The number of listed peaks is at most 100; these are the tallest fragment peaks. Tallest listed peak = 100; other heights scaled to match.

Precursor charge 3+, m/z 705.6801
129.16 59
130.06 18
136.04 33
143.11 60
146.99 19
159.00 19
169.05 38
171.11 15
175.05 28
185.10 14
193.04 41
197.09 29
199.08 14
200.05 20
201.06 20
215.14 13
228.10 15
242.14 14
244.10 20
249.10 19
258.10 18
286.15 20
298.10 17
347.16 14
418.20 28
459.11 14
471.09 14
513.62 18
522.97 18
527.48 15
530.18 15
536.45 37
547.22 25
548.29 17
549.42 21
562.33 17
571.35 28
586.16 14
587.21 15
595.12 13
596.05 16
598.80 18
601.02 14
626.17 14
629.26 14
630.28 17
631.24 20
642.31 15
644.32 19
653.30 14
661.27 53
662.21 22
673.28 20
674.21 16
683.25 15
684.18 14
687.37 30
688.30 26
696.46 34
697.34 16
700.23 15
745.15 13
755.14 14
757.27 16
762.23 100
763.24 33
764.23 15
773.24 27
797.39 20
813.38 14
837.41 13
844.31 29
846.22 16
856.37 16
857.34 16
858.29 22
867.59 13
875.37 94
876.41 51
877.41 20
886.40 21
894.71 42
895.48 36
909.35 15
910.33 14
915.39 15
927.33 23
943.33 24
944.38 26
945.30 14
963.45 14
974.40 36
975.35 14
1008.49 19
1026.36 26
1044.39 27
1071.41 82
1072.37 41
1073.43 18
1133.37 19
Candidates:
1. [Carbamidomethyl]-LDEDKDAVTPVITNEAGDR	0.55
2. LD[Carbamidomethyl]EDKDAVTPVITNEAGDR	0.25
The doubt is over which residue is modified.
Source protein: Protein disulfide-isomerase (A0A913YKW8) | Taxon: Exaiptasia diaphana | Neutral mass: 2114.018 Da
Annotated peaks, assuming the first: 175.05 y1, 347.16 y3, 418.20 y4, 547.22 y5, 661.27 y6, 762.23 y7, 875.37 y8, 974.40 y9, 1071.41 y10, 536.45 y10 2+, 171.11 b1, 286.15 b2, 530.18 b4, 773.24 b6, 844.31 b7, 943.33 b8, 1044.39 b9, 522.97 b9 2+, 571.35 b10 2+, 857.34 y8-H2O, 858.29 y8-NH3, 1026.36 b9-H2O, 143.11 a1, 258.10 a2, 630.28 a5, 915.39 y17 2+ or a8, 662.21 y6 iso1, 763.24 y7 iso1, 876.41 y8 iso1, 975.35 y9 iso1, 1072.37 y10 iso1

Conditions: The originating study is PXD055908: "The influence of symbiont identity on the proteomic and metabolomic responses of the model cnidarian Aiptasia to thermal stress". The sample was prepared from Exaiptasia diaphana. The sample: material: host tissue fraction (symbionts removed). Proteins were cut into peptides with trypsin. Instrument and fragmentation method: Orbitrap Fusion Lumos, HCD. Expect fragment mass errors of up to 0.5 m/z.